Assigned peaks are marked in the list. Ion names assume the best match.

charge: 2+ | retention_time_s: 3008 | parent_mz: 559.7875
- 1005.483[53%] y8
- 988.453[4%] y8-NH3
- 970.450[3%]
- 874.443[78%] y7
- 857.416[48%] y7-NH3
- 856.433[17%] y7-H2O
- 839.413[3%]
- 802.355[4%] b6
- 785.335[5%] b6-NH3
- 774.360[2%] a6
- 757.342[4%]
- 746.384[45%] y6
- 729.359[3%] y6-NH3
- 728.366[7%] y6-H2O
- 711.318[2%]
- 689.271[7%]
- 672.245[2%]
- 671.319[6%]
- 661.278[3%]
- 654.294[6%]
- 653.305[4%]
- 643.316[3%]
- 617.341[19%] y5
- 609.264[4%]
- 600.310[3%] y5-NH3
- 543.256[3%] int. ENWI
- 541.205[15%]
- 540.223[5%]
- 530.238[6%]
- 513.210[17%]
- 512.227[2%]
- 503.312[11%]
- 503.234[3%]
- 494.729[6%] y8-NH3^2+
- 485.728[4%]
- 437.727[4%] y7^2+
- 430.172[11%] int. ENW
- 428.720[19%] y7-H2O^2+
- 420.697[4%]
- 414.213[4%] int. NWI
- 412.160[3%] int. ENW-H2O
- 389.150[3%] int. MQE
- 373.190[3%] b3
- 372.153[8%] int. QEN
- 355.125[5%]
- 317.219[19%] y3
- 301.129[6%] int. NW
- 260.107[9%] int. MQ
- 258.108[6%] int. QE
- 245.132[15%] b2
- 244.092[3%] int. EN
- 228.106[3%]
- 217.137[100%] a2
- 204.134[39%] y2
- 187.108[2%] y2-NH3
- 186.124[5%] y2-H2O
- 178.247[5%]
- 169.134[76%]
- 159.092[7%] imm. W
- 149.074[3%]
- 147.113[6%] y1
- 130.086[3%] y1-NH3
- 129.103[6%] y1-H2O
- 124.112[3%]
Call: IMQENWIGK
Posterior probability: 0.99
PTMs: none
Share of listed intensity explained: 73%
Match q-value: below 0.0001
Observed mass: 1117.560 Da
Order not fixed by the main ion series: N5-W6

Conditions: The biological source of the sample is Moorella thermoacetica ATCC 39073. Sample conditions: strain: ATCC 39073. The protease here was trypsin. Recorded with HCD fragmentation (instrument: Orbitrap Fusion Lumos).